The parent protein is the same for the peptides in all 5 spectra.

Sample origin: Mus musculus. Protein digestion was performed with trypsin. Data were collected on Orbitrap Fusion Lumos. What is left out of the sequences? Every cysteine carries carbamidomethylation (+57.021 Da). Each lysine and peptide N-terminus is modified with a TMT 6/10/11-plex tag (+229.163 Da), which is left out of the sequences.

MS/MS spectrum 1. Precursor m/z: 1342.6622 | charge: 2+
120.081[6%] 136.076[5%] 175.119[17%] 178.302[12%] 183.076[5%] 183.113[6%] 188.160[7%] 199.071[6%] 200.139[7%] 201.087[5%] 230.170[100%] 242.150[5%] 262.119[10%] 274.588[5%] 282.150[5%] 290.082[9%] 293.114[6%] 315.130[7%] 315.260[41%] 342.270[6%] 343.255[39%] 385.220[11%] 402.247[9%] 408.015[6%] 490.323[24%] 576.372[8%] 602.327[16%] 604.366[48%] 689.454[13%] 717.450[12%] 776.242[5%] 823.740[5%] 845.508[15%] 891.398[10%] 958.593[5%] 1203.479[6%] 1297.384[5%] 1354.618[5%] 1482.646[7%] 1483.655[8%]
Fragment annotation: y1 +R 175.119, y3 +NI 402.247, y5 +AE 602.327, y7 +CE 891.398, y12 1482.646, b1 +I 343.255, b2 +F 490.323, b3 +N 604.366, b4 +I 717.450, b5 +Q 845.508, b6 +L 958.593, y3-NH3 385.220, a1 315.260, a3 576.372, a4 689.454, internal-EA-H2O 183.076, internal-EA 201.087, internal-IQ 242.150, internal-FN 262.119, internal-EC 290.082, internal-YE 293.114, internal-AEN 315.130, imm(F) 120.081, imm(Y) 136.076, intact tag 230.170, y12 13C 1483.655
Best candidate: IFNIQLEDEGLYECEAENIR (0.99)

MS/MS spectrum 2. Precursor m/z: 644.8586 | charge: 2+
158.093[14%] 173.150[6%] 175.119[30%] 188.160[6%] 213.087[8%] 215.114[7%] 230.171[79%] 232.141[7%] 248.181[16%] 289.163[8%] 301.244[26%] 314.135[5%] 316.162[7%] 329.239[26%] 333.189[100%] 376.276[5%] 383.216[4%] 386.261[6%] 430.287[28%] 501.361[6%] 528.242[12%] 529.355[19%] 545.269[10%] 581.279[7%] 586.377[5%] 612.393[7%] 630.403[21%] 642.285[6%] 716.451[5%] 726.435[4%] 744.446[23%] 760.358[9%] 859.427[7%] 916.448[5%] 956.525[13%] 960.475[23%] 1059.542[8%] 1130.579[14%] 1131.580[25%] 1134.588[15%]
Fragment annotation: y1 +R 175.119, y2 +G 232.141, y3 +T 333.189, y5 +PD 545.269, y7 +TN 760.358, y8 +V 859.427, y9 +T 960.475, b1 +V 329.239, b2 +T 430.287, b3 +V 529.355, b4 +T 630.403, b5 +N 744.446, b7 +PD 956.525, y1-NH3 158.093, y2-NH3 215.114, y3-NH3 316.162, y5-NH3 528.242, y6-NH3 642.285, b4-H2O 612.393, b5-H2O 726.435, a1 301.244, a3 501.361, a5 716.451, internal-PD 213.087, internal-PDT 314.135, intact tag 230.171
Best candidate: VTVTNPDTGR (0.99)

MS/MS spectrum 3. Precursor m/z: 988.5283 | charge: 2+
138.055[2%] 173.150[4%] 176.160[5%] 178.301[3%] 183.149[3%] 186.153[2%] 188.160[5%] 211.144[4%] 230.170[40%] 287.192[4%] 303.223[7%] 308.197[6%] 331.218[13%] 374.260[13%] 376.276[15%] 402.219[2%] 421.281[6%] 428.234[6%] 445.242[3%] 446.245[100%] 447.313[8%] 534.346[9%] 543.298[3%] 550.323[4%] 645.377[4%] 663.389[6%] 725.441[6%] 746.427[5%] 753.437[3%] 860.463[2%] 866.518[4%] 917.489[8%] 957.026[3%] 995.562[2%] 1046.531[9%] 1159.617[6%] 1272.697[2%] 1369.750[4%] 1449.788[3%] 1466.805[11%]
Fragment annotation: y1 +K 376.276, y2 +A 447.313, y3 +S 534.346, y4 +E 663.389, b1 +T 331.218, b2 +D 446.245, b3 +P 543.298, b5 +PI 753.437, b6 +I 866.518, b7 +E 995.562, y4-H2O 645.377, y5-CH4SO 746.427, y6-CH4SO 860.463, y7-CH4SO 917.489, y8-CH4SO 1046.531, y9-CH4SO 1159.617, y10-CH4SO 1272.697, y11-CH4SO 1369.750, y12-CH4SO 1466.805, b2-H2O 428.234, a1 303.223, a5 725.441, internal-PI-CO 183.149, internal-PI 211.144, internal-PPI 308.197, internal-PPII 421.281, internal-PPIIE 550.323, intact tag 230.170
Best candidate: TDPPIIEGNM(ox)ESAK (0.99)

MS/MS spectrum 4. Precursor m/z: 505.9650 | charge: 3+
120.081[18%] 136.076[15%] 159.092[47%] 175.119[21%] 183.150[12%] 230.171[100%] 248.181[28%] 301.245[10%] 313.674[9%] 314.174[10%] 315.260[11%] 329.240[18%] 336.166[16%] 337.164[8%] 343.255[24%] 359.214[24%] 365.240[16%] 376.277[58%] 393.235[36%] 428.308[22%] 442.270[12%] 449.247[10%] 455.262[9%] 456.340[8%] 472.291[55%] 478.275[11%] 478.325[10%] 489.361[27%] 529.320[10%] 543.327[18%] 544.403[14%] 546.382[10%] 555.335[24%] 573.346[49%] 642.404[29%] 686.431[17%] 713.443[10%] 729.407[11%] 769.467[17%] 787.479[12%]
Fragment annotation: y1 +R 175.119, y5 543.327, y6 +W 729.407, b1 +E 359.214, b3 +LT 573.346, b4 +I 686.431, b5 +T 787.479, y4-NH3 455.262, b3-H2O 555.335, b5-H2O 769.467, imm(W) 159.092, intact tag 230.171
Best candidate: ELTITWAPLSR (0.99)

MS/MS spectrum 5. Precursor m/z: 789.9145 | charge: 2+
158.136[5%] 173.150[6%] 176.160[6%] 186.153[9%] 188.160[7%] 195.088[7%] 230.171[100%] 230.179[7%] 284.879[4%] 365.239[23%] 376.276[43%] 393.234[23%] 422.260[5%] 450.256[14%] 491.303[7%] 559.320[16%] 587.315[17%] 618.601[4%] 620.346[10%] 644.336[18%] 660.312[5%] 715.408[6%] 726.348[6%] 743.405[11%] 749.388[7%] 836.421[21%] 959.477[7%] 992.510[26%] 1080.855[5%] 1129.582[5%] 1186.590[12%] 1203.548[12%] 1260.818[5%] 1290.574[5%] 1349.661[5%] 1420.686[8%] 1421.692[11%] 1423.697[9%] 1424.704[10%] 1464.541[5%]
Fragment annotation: y1 +K 376.276, y2 +D 491.303, y3 +E 620.346, y4 +E 749.388, y5 +S 836.421, y7 +GV 992.510, y9 +GH 1186.590, b1 +Y 393.234, b2 +G 450.256, b3 +H 587.315, b4 +G 644.336, b5 +V 743.405, b7 +SE 959.477, b9 +ED 1203.548, a1 365.239, a2 422.260, a3 559.320, a5 715.408, internal-GH 195.088, intact tag 230.171
Best candidate: YGHGVSEEDK (0.99)

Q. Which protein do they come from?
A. Contactin-1 (Cntn1, P12960).

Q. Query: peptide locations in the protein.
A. YGHGVSEEDK (28-37), IFNIQLEDEGLYECEAENIR (297-316), TDPPIIEGNMESAK (656-669), ELTITWAPLSR (724-734), VTVTNPDTGR (759-768).

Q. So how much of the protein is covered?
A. 6% (65 of 1020 residues).